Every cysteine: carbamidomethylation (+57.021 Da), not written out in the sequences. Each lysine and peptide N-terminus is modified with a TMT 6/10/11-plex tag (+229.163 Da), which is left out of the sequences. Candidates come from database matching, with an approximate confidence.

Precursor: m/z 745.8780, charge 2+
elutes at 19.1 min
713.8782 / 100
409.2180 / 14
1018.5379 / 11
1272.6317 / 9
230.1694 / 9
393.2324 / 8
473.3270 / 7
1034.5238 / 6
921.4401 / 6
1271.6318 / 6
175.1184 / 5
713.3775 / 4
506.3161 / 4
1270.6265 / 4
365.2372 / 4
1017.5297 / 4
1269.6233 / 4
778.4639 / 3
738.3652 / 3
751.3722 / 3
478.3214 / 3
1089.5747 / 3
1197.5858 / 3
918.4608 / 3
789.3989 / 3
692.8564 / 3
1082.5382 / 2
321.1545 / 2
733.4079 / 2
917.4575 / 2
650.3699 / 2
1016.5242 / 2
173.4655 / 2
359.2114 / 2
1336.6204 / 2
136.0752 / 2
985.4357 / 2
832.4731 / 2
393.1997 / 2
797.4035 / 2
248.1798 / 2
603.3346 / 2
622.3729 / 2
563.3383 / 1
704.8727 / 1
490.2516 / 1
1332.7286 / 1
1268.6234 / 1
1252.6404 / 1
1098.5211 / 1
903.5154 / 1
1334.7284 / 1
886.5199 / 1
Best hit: YIGSM(+15.99)VADAYR
Probability correct: 0.99
Other contenders: none found
PTMs: oxidation on M5
Mass error: -1.6 ppm
Share of listed intensity explained: 71%
Bond coverage: 7 of 10
Protein match: Fructose-1,6-bisphosphatase (CTHT_0042460, G0SAJ0)
Location: 256-266
Species: Chaetomium thermophilum
Observed mass: 1489.741 Da
Residues whose order the peaks leave open: V6-D8, A9-Y10
Annotated peaks: 136.0752: Y immonium | 175.1184: y1 | 230.1694: whole tag | 321.1545: y2-NH3 | 365.2372: a1 | 393.2324: b1 | 409.2180: y3 | 478.3214: a2 | 506.3161: b2 | 563.3383: b3 | 622.3729: a4 | 650.3699: b4 | 713.8782: precursor-CH4SO^2 | 733.4079: b5-CH4SO | 797.4035: b5 | 832.4731: b6-CH4SO | 903.5154: b7-CH4SO | 921.4401: y9-CH4SO | 985.4357: y9 | 1018.5379: b8-CH4SO | 1034.5238: y10-CH4SO | 1082.5382: b8 | 1089.5747: b9-CH4SO | 1098.5211: y10 | 1252.6404: b10-CH4SO
Apparently also in the isolation window: EMIADQVPK [z=2] - 473.3270: y2 | 490.2516: b2 | 603.3346: b3 | 789.3989: b5 | 886.5199: y6 | 917.4575: b6 | 1016.5242: b7

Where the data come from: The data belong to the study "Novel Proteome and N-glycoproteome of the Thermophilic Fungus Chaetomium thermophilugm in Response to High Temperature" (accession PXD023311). The origin of the sample is Thermochaetoides thermophila. Experimental condition: strain: CGMCC 3.17990; material: mycelium; medium: CCM medium; time: 3 days growth; temperature: 30, 50 and 55 °C mixed in one TMT set; fraction: 14. Peptides were produced with trypsin as the protease. The instrument was Q Exactive Plus, and the fragmentation method was HCD.